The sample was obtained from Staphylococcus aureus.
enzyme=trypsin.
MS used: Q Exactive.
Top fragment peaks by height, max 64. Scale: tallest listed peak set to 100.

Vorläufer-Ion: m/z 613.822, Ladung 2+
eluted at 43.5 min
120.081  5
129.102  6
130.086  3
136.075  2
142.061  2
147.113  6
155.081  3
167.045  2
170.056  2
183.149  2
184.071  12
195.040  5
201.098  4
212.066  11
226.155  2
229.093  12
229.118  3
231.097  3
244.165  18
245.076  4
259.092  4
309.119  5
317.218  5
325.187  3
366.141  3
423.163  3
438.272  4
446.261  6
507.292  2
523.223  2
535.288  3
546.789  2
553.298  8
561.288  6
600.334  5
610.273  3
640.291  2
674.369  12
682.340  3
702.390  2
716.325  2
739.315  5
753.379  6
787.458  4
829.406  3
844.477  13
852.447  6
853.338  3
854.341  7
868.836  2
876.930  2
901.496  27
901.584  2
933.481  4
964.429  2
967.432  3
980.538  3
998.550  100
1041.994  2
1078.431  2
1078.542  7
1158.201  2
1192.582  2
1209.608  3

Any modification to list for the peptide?
Modifications to report: none.

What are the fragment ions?
y1 +K (147.113) | y3 +AV (317.218) | y4 +E (446.261) | y5 +D (561.288) | y6 +L (674.369) | y7 +L (787.458) | y8 +G (844.477) | y9 +G (901.496) | y10 +P (998.550) | b2 +NN (229.093) | y1-18 (129.102) | y1-17 (130.086) | y10-18 (980.538) | b2-17 (212.066) | b3-17 (309.119) | b4-17 (366.141) | b5-17 (423.163) | b10-17 (964.429) | a2 (201.098) | int. PG (155.081) | int. LD (229.118) | int. DE (245.076) | int. PGGL (325.187) | int. PGGLL (438.272) | int. PGGLLD (553.298)

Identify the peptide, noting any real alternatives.
NNPGGLLDEAVK
Confidence: 0.99